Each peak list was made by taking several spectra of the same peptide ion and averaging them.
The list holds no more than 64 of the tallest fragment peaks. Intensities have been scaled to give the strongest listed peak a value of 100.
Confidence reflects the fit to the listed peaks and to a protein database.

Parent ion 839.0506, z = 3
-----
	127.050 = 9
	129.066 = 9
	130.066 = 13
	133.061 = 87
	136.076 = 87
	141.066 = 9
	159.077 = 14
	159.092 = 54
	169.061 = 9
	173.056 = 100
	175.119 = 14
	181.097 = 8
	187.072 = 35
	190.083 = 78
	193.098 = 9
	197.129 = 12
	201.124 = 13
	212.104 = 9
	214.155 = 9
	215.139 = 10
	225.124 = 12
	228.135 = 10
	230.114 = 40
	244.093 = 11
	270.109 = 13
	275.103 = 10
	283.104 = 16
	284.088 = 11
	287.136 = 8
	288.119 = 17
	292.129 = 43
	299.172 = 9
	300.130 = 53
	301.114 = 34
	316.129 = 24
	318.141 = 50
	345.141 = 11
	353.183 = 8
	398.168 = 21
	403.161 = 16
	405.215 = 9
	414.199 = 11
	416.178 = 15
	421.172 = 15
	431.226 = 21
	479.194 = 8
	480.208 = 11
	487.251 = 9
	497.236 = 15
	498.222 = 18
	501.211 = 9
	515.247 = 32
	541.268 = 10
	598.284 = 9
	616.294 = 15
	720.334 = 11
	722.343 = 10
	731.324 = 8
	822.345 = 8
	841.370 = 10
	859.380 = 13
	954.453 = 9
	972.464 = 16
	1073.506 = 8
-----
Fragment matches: 133.06 y1 +N, 190.08 y2 +G, 318.14 y3 +Q, 431.23 y4 +I, 722.34 y6 +YQ, 187.07 b2 +GE, 288.12 b3 +T, 416.18 b4 +Q, 515.25 b5 +V, 616.29 b6 +T, 731.32 b7 +D, 859.38 b8 +Q, 972.46 b9 +L, 1073.51 b10 +T, 173.06 y2-NH3, 300.13 y3-H2O, 301.11 y3-NH3, 414.20 y4-NH3, 169.06 b2-H2O, 270.11 b3-H2O, 398.17 b4-H2O, 497.24 b5-H2O, 498.22 b5-NH3, 598.28 b6-H2O, 841.37 b8-H2O, 954.45 b9-H2O, 159.08 a2, 487.25 a5, 197.13 int. LT-H2O, 201.12 int. VT, 212.10 int. TQ-H2O, 215.14 int. LT, 228.14 int. QV, 230.11 int. TQ, 244.09 int. DQ, 292.13 int. YQ, 299.17 int. IQG, 316.13 int. WE, 345.14 int. TDQ, 403.16 int. EYQ-H2O, 405.22 int. YQI, 421.17 int. EYQ, 479.19 int. WEY, 501.21 int. GQWE, 136.08 Y immonium, 159.09 W immonium
Candidates, best first:
* GETQVTDQLTGYGQWEYQIQGN [confident]
Modifications: none; Elemental formula: C109H159N29O40; Order not fixed by the main ion series: G1-E2, G11-E16, Y17-Q18

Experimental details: The sample originates from Escherichia coli. Which fragmentation method? HCD.